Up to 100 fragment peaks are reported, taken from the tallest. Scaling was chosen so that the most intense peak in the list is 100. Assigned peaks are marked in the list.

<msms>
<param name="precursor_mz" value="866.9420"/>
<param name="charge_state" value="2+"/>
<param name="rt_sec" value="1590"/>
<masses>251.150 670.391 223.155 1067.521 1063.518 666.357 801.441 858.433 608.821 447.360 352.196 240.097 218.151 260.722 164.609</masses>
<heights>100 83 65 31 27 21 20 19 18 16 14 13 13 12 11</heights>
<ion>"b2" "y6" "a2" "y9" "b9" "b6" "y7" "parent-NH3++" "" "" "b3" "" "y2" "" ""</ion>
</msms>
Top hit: HLTSQVEHMPLNQAK - very likely, 90%
Calculated mass: 1731.8726 Da
Precursor error: -1.8 ppm
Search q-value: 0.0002
Neutral mass: 1731.869 Da
Residues whose order the peaks leave open: H1-L2, S4-V6, E7-H8, P10-Q13, A14-K15

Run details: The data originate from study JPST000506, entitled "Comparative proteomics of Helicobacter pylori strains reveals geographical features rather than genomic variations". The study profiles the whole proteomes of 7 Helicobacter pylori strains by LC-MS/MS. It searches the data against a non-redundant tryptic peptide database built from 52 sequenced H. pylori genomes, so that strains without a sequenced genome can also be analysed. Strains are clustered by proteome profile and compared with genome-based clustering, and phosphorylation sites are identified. Experimental condition: organism: Helicobacter pylori. Protease used: trypsin.